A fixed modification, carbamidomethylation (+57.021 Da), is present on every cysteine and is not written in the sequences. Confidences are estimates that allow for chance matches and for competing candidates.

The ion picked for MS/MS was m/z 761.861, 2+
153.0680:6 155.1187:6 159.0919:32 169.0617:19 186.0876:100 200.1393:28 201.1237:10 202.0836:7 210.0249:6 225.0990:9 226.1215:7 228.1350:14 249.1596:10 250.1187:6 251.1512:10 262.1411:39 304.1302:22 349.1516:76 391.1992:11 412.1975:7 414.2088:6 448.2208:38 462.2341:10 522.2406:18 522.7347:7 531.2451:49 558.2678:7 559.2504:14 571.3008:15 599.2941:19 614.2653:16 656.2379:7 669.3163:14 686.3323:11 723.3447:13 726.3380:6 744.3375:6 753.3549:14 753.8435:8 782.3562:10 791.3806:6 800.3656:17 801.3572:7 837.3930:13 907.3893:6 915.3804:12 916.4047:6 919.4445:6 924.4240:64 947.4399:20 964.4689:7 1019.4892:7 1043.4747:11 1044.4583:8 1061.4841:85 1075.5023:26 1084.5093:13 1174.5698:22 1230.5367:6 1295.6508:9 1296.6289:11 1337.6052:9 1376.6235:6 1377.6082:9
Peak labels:
159.09  imm W
169.06  b2-NH3
186.09  b2
202.08  int. SN
225.10  int. HS
251.15  int. LH
262.14  y2
349.15  b3
391.20  int. NYL
448.22  y3
462.23  b4
522.24  y8-H2O(2+)
522.73  y8-NH3(2+)
531.25  y8(2+)
558.27  y4-H2O
559.25  y4-NH3
571.30  a5
599.29  b5
669.32  y10(2+)
686.33  b6
723.34  y5
726.34  y11(2+)
753.35  p-NH3(2+)
782.36  b7-H2O
800.37  b7
837.39  y6
907.39  y7-NH3
919.44  a8
924.42  y7
947.44  b8
1043.47  y8-H2O
1044.46  y8-NH3
1061.48  y8
1075.50  b9
1174.57  y9
1376.62  b11
Likeliest peptide: ANYLHSNFQWDK [0.99]
Modified residues: none
Elemental formula: C70H95N19O20
Calculated monoisotopic mass: 1521.7001 Da
Intensity explained: 76%
Backbone bonds with an ion: 11 of 11
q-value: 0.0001

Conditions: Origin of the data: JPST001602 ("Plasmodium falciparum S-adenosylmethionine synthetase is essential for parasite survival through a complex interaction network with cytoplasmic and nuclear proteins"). Sample conditions: organism: Plasmodium falciparum; strain: NF54; extract: streptavidin pull-down of biotinylated proteins; method: nanoLC-MS/MS Orbitrap Exploris 480 DDA positive mode. Enzymatic digestion was performed using trypsin. These are HCD spectra.